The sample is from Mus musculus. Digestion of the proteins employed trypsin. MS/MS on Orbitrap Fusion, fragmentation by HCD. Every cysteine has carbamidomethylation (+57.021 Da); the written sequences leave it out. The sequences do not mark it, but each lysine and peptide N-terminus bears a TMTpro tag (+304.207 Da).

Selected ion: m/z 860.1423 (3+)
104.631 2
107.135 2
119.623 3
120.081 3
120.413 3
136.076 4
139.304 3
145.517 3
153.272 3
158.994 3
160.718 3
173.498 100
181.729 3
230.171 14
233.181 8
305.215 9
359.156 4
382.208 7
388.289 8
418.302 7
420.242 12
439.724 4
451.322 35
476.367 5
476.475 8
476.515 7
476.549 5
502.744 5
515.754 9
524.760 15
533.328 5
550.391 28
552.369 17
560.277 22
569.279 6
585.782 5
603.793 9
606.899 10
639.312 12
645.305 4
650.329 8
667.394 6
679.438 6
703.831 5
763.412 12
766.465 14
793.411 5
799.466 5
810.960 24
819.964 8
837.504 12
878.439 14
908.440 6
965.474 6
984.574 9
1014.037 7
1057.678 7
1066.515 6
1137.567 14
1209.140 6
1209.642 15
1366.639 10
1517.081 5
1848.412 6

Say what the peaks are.
451.322 = y1, 552.369 = y2, 667.394 = y3, 606.899 = y5²⁺, 420.242 = b1, 533.328 = b2, 793.411 = b4, 908.440 = b5, 1366.639 = b9, 1014.037 = b12²⁺, 305.215 = whole tag

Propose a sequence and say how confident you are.
DIMEDTIEDKLDTK (0.99)

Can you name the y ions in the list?
y1, y2, y3 and y5.

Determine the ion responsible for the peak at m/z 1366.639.
It is b9 at m/z 1366.639: the first 9 residues (DIMEDTIED), charge 1+.